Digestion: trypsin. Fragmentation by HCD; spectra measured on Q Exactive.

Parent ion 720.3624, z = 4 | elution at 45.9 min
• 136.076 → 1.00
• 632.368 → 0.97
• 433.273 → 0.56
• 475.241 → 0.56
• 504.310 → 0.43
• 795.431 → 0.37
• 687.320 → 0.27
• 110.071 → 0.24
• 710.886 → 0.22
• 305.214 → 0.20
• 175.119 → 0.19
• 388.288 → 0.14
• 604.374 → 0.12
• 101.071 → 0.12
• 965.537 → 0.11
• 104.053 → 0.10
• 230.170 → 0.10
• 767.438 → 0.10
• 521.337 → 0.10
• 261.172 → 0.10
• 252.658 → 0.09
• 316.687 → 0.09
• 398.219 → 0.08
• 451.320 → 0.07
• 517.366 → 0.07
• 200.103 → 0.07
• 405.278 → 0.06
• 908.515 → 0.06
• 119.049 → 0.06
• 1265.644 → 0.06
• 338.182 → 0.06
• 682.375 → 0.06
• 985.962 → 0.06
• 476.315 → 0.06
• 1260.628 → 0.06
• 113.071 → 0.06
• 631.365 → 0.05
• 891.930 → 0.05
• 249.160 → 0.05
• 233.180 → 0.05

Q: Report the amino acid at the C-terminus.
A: R = arginine.

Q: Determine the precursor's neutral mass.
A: 2877.420 Da, where the mass equals 4 times (m/z − 1.00728).

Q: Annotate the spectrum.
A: {"y1 +R": 175.119, "y2 +Y": 338.182, "y3 +H": 475.241, "y5 +PD": 687.320, "y8++ +PFK(tmtpro)": 682.375, "y9++ +G": 710.886, "y12++ +SC(cam)D": 891.930, "y14++ +GM": 985.962, "b1 +(tmtpro)-Q": 433.273, "b2 +A": 504.310, "b3 +Q": 632.368, "b4 +Y": 795.431, "b5 +L": 908.515, "b6 +G": 965.537, "a1": 405.278, "a2": 476.315, "a3": 604.374, "a4": 767.438, "int AQ": 200.103, "imm Q": 101.071, "imm M": 104.053, "imm H": 110.071, "imm Y": 136.076, "whole tag": 305.214}

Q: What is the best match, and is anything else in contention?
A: (tmtpro)-QAQYLGMSC(cam)DGPFK(tmtpro)PDHYR - confident

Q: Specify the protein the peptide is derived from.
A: Adenosylhomocysteinase (AHCY, P23526), residues 413 to 431.

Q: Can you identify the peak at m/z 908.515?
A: The ion b5 gives the peak at m/z 908.515; it corresponds to the first 5 residues (QAQYL), charge 1+.

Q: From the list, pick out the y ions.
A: y1, y2, y3, y5, y8, y9, y12 and y14.

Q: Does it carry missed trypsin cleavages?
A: It has none.